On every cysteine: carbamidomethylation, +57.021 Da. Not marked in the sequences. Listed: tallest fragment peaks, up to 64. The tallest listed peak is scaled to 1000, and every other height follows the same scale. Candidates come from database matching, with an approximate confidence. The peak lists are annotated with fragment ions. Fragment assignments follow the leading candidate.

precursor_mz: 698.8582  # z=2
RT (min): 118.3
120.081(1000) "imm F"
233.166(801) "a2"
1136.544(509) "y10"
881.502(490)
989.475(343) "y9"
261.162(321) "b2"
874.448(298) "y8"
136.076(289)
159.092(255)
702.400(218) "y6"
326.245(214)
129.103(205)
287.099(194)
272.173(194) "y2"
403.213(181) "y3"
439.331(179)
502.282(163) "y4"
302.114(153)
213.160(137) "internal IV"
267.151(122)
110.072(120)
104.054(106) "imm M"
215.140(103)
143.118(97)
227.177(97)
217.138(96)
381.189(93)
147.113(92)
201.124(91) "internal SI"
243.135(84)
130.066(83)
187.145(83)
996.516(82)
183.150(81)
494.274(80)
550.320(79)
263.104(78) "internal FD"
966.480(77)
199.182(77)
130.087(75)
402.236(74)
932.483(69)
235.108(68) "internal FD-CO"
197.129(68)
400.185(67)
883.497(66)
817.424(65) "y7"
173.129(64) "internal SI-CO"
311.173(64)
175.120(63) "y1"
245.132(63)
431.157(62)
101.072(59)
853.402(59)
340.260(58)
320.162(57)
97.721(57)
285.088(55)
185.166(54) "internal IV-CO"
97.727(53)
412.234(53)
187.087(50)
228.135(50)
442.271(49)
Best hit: LFFDGDSIVMPR [99%]
PTMs: none
Elemental formula: C64H97N15O18S
Intensity explained: 50%
Backbone bonds with an ion: 9 of 11
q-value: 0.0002
Protein: Uncharacterized protein (NEMVEDRAFT_v1g246686, A7SQ27)
Position in protein: 221-232
Taxon: Nematostella vectensis
Order not fixed by the main ion series: L1-F2, S7-I8

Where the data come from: The analysed material came from Nematostella vectensis. The study asks how abiotic stress affects venom (toxin) production in the sea anemone Nematostella vectensis from populations along a latitudinal cline. For proteomics, female polyps from a Massachusetts and a North Carolina population were exposed to a combined stress (heat, salinity, UV) or kept at control conditions, and their proteomes were compared by label-free quantification, with control and stress samples run in pairs and technical triplicates. Conditions of this sample: material: whole polyps (3 females pooled); strain: North Carolina population; treatment: control (20 °C, normal conditions). For digestion, trypsin was used. Which instrument and fragmentation? Q Exactive and HCD.